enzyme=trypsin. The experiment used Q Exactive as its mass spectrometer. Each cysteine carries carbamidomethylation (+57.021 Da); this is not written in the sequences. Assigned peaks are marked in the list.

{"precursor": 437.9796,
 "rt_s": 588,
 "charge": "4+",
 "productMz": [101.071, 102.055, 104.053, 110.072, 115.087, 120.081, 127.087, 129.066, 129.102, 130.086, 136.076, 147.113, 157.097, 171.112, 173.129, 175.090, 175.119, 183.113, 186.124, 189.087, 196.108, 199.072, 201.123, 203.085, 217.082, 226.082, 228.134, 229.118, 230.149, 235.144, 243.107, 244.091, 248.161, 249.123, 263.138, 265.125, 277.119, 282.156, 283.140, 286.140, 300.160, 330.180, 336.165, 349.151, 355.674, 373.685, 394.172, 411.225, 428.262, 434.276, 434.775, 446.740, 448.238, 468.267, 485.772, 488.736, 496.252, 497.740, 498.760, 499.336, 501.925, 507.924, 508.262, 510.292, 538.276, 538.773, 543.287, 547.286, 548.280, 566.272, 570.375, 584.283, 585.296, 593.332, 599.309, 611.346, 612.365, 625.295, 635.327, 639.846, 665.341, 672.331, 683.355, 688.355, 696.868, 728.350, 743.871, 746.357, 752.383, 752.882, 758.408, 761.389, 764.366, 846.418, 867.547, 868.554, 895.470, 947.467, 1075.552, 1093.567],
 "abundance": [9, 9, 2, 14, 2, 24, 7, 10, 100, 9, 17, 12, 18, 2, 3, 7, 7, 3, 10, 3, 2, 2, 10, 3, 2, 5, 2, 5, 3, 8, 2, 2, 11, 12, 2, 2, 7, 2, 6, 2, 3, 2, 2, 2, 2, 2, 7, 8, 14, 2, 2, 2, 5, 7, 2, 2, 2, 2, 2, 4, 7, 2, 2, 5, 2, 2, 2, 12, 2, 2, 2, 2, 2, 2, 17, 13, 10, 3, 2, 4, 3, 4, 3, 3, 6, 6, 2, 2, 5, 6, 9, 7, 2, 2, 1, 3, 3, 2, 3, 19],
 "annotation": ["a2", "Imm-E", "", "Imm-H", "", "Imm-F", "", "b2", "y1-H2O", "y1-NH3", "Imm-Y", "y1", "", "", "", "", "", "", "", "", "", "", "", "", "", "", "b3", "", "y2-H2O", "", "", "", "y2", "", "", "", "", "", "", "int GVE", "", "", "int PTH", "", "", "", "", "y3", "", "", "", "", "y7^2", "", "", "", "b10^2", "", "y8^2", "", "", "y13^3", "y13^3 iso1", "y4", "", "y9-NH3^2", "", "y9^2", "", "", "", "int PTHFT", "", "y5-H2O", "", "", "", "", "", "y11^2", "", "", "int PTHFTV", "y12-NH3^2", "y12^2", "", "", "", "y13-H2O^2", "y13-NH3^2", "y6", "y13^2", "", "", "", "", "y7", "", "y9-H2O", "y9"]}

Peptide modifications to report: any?
No.

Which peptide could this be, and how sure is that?
AGVENGKPTHFTVYTK
Match probability: 99%

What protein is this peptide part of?
Filamin-B (FLNB, O75369), residues 858 to 873.